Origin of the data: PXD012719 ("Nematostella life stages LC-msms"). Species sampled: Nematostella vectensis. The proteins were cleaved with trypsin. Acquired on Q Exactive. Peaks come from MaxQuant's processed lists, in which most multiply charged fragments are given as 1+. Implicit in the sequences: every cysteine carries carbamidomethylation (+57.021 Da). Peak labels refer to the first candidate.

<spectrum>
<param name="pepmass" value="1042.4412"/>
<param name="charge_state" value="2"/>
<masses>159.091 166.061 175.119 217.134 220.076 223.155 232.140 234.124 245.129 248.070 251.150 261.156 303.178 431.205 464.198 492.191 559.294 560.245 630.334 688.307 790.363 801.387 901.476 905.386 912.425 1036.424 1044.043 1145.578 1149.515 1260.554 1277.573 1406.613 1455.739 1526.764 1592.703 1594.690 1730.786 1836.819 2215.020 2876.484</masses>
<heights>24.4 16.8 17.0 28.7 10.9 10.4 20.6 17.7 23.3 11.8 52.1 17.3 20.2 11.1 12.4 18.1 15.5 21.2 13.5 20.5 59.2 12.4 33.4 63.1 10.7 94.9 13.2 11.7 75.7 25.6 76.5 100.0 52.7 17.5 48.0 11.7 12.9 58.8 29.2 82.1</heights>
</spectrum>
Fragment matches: 159.091 = immonium W, 175.119 = y1, 217.134 = internal PF-CO, 220.076 = a2, 232.140 = y2, 245.129 = internal PF, 248.070 = b2, 303.178 = y3, 431.205 = internal PFW, 464.198 = a4, 492.191 = b4, 559.294 = y5, 630.334 = y6, 688.307 = internal PFWEQ, 790.363 = y7, 801.387 = internal PFWEQL, 905.386 = y8, 1036.424 = y9, 1149.515 = y10, 1260.554 = y11-NH3, 1277.573 = y11, 1406.613 = y12, 1592.703 = y13, 1836.819 = y15
Best candidate: CSPFWEQLMDCAQQAGR
Confidence in the match: secure
Calculated mass: 2082.8710 Da; Explained intensity: 68%; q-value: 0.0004; Observed mass: 2082.868 Da